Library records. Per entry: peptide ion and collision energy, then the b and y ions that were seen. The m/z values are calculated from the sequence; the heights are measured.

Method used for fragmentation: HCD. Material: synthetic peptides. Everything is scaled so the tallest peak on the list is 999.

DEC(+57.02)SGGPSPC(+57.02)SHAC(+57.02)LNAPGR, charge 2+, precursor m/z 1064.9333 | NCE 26
329.193/897 (y(3))
400.230/153 (y(4))
514.273/338 (y(5))
762.346/183 (y(14)++)
787.388/423 (y(7))
790.267/172 (b(8))
790.856/475 (y(15)++)
819.367/489 (y(16)++)
858.425/348 (y(8))
862.883/173 (y(17)++)
942.899/999 (y(18)++)
1007.420/898 (y(19)++)
1271.442/145 (b(12))
1339.599/470 (y(12))
1342.479/117 (b(13))
1615.593/127 (b(15))

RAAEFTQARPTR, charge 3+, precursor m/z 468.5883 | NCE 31
175.119/301 (y(1))
299.183/77 (b(3))
300.682/72 (y(5)++)
338.674/116 (b(6)++)
364.712/33 (y(6)++)
373.219/486 (y(3))
415.236/32 (y(7)++)
428.225/690 (b(4))
438.222/29 (b(8)++)
488.770/455 (y(8)++)
516.273/162 (b(9)++)
553.291/123 (y(9)++)
575.294/502 (b(5))
588.810/379 (y(10)++)
615.323/235 (b(11)++)
624.328/999 (y(11)++)
676.341/210 (b(6))
804.400/99 (b(7))
875.437/27 (b(8))

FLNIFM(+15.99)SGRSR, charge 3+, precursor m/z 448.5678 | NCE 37
175.119/645 (y(1))
238.140/236 (y(4)++)
261.160/685 (b(2))
262.151/256 (y(2))
281.656/315 (y(5)++)
355.174/128 (y(6)++)
375.203/545 (b(3))
428.708/674 (y(7)++)
475.274/210 (y(4))
485.250/323 (y(8)++)
542.272/999 (y(9)++)
562.306/396 (y(5))
598.814/258 (y(10)++)
709.341/94 (y(6))
856.409/124 (y(7))

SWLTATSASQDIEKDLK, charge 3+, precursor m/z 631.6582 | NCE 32
147.113/164 (y(1))
260.197/315 (y(2))
274.119/999 (b(2))
375.224/204 (y(3))
387.203/79 (b(3))
488.250/28 (b(4))
503.319/80 (y(4))
538.285/49 (y(9)++)
573.804/37 (y(10)++)
617.320/179 (y(11)++)
632.361/526 (y(5))
667.844/228 (y(12)++)
703.362/281 (y(13)++)
745.445/64 (y(6))
753.886/395 (y(14)++)
810.428/458 (y(15)++)
817.389/19 (b(15)++)
860.472/118 (y(7))
988.531/75 (y(8))
1075.563/222 (y(9))
1146.600/123 (y(10))
1233.632/134 (y(11))
1334.680/60 (y(12))
1405.717/43 (y(13))